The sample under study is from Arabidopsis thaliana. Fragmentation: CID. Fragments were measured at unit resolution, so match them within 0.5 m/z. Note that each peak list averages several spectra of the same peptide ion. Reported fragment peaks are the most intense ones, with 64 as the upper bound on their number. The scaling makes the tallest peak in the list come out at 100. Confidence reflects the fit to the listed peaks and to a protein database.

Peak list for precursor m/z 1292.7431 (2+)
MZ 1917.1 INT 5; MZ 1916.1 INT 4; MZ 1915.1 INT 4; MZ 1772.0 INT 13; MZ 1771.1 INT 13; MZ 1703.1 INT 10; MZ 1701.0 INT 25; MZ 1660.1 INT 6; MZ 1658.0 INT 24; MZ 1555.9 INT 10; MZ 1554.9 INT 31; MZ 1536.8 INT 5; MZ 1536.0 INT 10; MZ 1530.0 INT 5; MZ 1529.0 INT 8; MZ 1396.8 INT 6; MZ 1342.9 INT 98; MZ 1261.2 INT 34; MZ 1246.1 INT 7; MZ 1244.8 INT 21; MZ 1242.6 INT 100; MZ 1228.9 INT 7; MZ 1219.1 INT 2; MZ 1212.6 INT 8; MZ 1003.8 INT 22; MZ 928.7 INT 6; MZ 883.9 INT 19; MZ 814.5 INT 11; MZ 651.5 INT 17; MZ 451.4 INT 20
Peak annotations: 451.4: y1, 651.5: y3, 814.5: y4, 1003.8: a3, 1242.6: y8, 1342.9: b6, 1529.0: b8, 1530.0: b8 M+1, 1536.0: y11-H2O, 1658.0: b9, 1701.0: y12, 1771.1: b10, 1772.0: b10 M+1, 1917.1: b11-NH3
First choice: [iTRAQ8plex]-FK[iTRAQ8plex]FPVDSVELYAEK[iTRAQ8plex]
Reliability: firm
Chemical formula: C101[13C]21H190N25[15N]3O32
Calculated monoisotopic mass: 2583.4717 Da
Matched intensity: 67%
Residues whose order the peaks leave open: F1-K2, F3-D6, S7-V8, A12-E13